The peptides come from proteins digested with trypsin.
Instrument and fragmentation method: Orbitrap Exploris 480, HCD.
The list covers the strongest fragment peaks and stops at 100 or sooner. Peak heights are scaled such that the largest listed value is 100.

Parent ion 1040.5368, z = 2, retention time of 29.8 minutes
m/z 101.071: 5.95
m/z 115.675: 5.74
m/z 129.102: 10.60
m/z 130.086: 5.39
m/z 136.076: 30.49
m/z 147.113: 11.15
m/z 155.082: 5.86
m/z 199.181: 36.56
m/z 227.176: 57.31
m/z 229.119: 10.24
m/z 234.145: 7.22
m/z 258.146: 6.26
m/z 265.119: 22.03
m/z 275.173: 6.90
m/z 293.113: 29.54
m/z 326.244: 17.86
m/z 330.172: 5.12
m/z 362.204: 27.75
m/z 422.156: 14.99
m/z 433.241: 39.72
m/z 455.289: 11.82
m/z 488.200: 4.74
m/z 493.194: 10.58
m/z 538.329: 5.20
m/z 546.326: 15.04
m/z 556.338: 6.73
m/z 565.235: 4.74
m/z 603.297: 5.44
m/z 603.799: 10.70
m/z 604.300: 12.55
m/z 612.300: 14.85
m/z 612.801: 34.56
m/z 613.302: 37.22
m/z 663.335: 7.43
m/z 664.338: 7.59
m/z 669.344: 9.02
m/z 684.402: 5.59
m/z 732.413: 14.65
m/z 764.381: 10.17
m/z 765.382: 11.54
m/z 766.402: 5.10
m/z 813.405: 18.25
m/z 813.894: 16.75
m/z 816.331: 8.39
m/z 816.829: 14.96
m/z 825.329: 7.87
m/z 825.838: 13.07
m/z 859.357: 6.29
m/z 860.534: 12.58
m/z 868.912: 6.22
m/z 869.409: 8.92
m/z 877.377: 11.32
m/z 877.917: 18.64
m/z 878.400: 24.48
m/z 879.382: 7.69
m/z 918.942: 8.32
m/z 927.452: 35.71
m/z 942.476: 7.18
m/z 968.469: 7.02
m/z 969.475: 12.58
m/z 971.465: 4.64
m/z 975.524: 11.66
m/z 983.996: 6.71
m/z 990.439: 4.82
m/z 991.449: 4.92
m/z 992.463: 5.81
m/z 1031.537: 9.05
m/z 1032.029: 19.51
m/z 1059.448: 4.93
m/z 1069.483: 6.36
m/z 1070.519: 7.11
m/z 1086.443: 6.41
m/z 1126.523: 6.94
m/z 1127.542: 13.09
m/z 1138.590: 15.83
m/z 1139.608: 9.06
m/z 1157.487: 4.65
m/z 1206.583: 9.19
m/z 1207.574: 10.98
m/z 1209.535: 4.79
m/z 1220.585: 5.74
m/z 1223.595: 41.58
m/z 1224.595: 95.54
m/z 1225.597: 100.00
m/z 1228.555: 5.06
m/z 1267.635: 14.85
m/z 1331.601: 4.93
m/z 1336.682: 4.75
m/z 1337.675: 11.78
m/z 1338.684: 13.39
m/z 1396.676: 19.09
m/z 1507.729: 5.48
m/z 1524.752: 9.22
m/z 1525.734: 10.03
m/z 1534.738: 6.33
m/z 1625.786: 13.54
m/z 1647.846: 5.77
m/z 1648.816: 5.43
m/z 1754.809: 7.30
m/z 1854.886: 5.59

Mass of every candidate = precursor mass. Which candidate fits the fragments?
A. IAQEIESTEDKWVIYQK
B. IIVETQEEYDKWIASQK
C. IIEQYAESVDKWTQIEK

B, which is IIVETQEEYDKWIASQK. Matched fragment ions of the b and y series: 5 for A, 26 for B and 4 for C.

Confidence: confident, 99%
What each peak is:
| m/z | ion |
|---|---|
| 227.176 | b2 |
| 433.241 | y4 |
| 199.181 | a2 |
| 927.452 | y15(2+) |
| 136.076 | imm(Y) |
| 362.204 | y3 |
| 1032.029 | precursor-NH3(2+) |
| 1396.676 | y11 |
| 877.917 | y14(2+) |
| 813.405 | y13(2+) |
| 326.244 | b3 |
| 1138.590 | y9 |
| 546.326 | y5 |
| 422.156 | int. EEY |
| 1267.635 | y10 |
| 732.413 | y6 |
| 1625.786 | y13 |
| 455.289 | b4 |
| 975.524 | y8 |
| 147.113 | y1 |
| 129.102 | y1-H2O |
| 1524.752 | y12 |
| 1031.537 | precursor-H2O(2+) |
| 869.409 | y14-NH3(2+) |
| 918.942 | y15-NH3(2+) |
| 1754.809 | y14 |
| 942.476 | b8 |
| 275.173 | y2 |
| 556.338 | b5 |
| 983.996 | y16(2+) |
| 1534.738 | b12 |
| 258.146 | y2-NH3 |
| 868.912 | y14-H2O(2+) |
| 101.071 | imm(Q) |
| 1647.846 | b13 |
| 1220.585 | b10 |
| 684.402 | b6 |
| 1507.729 | y12-NH3 |
| 130.086 | y1-NH3 |
| 538.329 | b5-H2O |
| 488.200 | int. ETQE |